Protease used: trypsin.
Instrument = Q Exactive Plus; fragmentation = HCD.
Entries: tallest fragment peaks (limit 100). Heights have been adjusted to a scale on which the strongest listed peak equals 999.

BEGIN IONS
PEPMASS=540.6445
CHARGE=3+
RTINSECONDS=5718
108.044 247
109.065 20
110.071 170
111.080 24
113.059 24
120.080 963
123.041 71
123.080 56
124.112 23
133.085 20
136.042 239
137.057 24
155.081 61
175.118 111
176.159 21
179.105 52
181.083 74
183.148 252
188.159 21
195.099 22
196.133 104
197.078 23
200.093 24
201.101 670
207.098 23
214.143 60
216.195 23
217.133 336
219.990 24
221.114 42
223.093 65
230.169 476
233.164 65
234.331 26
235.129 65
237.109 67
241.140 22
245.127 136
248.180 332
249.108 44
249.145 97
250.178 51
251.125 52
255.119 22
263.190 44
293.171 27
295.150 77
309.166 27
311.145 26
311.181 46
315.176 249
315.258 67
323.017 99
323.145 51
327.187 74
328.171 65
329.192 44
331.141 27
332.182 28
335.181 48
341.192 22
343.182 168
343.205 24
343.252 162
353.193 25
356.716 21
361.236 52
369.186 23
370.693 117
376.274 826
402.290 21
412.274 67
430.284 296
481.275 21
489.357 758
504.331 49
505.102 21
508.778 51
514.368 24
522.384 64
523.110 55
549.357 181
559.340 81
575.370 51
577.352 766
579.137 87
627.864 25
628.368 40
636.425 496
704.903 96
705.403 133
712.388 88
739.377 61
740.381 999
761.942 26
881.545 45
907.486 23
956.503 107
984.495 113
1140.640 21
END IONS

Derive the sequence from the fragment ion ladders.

Given a precursor m/z of 540.6445 and a charge of 3+, the neutral mass equals 1618.912 Da.

y ladder (C-terminus first), start = water + proton (19.018):
y1 376.274: +357.256 = K(+229.16)
y2 489.357: +113.083 = L/I
y3 636.425: +147.068 = F
Intact peptide (MH+) less the final y ion: 983.49 = a gap (residues unknown)

From the N-terminus, the b series, with one proton (1.007) as its origin:
b1 343.252: +342.245 = L/I with the terminal +229.16
b2 430.284: +87.032 = S
b3 577.352: +147.068 = F
b4 740.381: +163.029 = M(+31.99)
b6 984.495: +244.114 = a mass that would fit F + P, or L/I + M
Remainder from the last b ion to MH+ minus water: 617.41 = a gap (residues unknown)

So far the sequence reads (+229.16)-LSFM(+31.99){244.114}FLK(+229.16), with masses in place of the unread parts. Leu and Ile weigh the same, so both are written L.

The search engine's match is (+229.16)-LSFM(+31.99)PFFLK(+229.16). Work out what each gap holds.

244.114 Da is PF, whose residues add up to 244.121.
Whole peptide: calculated 1618.920 Da, measured 1618.912.

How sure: 90%
Labelled peaks: F immonium = 120.080, int PF-CO = 217.133, whole tag = 230.169, int PF = 245.127, a1 = 315.258, b1 = 343.252, y1 = 376.274, a2 = 402.290, b2-H2O = 412.274, b2 = 430.284, y2 = 489.357, a3 = 549.357, b3-H2O = 559.340, b3 = 577.352, y3 = 636.425, a4 = 712.388, b4 = 740.381, a6 = 956.503, b6 = 984.495